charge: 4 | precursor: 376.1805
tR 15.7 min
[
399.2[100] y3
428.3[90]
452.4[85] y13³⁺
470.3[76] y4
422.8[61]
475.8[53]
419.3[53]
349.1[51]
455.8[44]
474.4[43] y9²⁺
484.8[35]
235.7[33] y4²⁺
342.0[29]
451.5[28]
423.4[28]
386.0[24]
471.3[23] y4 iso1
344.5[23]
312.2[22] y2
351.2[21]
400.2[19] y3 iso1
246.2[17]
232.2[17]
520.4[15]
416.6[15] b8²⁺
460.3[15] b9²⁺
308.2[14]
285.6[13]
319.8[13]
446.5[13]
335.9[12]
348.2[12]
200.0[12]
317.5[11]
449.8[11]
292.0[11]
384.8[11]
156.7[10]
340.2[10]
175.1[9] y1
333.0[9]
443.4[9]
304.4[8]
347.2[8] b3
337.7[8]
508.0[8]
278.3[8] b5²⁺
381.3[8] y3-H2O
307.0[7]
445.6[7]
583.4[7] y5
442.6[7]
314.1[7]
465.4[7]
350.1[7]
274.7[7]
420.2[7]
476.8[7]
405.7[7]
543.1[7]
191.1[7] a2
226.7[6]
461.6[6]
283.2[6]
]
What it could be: {"M(+15.99)AQAHGYGSIASHR": 0.99}
Chemical formula: C62H96N22O20S
Calculated mass: 1500.6892 Da
Precursor mass error: +2.5 ppm
Share of listed intensity explained: 35%

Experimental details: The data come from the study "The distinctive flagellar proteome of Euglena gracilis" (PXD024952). The origin of the sample is Euglena gracilis. Conditions of this sample: strain: Z1; medium: Hutner's medium; material: flagellar fraction. The digest was prepared with trypsin. Acquisition details: instrument LTQ Orbitrap Velos, fragmentation CID. Low-resolution MS/MS; allow 0.5 m/z on fragment masses.